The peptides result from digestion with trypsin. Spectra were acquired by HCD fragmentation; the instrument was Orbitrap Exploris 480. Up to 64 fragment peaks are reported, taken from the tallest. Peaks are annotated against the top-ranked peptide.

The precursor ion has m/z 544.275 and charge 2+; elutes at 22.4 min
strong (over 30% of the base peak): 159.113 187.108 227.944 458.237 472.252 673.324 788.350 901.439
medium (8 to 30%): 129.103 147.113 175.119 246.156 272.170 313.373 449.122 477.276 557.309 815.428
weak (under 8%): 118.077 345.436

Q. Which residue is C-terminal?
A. Arginine, R.

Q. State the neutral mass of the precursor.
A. The calculation (m/z − 1.00728) × 2 returns 1086.535 Da.

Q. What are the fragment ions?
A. 175.119 [y1], 246.156 [y2], 472.252 [y4], 673.324 [y6], 788.350 [y7], 901.439 [y8], 187.108 [b2], 159.113 [a2]

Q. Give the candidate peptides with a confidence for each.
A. SVLDSNPEAR [99%]

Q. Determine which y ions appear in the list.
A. y1, y2, y4, y6, y7 and y8.

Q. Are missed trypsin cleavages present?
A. Missed sites: 0.